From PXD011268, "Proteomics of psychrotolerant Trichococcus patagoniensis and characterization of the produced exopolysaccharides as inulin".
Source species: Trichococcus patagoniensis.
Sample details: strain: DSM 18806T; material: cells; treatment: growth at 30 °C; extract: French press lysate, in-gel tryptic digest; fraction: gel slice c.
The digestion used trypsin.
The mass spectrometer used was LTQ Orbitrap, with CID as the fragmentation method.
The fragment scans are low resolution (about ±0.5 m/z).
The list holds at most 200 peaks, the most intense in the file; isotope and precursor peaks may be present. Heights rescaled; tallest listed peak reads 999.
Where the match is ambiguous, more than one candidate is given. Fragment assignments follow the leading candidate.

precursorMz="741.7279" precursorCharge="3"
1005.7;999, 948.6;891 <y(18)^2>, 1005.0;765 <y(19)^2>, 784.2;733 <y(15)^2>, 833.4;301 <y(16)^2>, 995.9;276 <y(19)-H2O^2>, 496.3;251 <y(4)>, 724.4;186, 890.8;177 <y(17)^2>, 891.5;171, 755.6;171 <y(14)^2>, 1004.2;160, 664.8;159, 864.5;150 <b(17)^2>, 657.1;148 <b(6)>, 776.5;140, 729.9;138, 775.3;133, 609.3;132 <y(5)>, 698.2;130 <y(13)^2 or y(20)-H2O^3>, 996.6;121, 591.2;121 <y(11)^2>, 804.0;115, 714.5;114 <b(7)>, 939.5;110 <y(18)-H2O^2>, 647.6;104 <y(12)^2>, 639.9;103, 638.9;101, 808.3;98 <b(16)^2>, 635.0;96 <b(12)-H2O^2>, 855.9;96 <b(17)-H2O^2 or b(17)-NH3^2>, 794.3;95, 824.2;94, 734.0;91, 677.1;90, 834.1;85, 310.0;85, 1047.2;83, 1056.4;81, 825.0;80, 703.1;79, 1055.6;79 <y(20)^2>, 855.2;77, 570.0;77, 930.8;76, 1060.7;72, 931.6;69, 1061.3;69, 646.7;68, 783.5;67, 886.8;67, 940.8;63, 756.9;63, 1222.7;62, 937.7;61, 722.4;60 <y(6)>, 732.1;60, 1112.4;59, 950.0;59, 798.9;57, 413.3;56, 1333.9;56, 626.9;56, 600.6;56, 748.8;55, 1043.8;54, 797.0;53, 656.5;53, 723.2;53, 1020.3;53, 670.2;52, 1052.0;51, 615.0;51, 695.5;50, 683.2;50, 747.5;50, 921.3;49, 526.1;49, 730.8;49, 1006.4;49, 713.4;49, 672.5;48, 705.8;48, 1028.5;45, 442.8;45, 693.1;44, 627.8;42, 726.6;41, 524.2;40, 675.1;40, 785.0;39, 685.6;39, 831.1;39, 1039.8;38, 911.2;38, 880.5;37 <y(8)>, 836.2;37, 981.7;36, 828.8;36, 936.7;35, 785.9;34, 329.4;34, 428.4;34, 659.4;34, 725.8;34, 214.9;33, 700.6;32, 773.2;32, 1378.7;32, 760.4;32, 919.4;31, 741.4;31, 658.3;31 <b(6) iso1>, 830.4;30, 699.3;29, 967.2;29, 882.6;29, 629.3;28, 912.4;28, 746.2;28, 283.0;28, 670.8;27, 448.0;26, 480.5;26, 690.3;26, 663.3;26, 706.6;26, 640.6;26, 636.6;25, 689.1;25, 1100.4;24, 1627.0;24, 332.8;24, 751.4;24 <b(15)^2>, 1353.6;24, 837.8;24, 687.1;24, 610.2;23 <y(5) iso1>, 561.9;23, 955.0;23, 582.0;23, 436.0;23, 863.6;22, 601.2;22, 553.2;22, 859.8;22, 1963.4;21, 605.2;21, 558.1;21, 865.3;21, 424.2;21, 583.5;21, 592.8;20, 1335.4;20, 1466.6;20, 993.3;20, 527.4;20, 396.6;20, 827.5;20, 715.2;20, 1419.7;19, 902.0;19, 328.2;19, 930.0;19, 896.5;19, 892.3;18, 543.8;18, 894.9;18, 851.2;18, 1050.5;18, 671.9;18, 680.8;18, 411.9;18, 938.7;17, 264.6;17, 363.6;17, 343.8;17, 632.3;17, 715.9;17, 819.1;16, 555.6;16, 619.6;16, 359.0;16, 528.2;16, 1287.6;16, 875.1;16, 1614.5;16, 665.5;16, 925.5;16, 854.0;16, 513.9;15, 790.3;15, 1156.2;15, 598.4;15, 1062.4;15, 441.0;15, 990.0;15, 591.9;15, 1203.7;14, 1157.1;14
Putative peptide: LTIDDVGDTISRGGTILYSAR [99%]
Elemental formula: C95H159N27O34 | Calculated mass: 2222.1543 Da | Explained intensity: 38% | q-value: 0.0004 | Protein match: ATP-dependent 6-phosphofructokinase (pfkA, A0A2T5ILH8) | Residues: 52-72 | Residues the ladder does not order: D8-T9, S11-G13, G14-T15, Y18-R21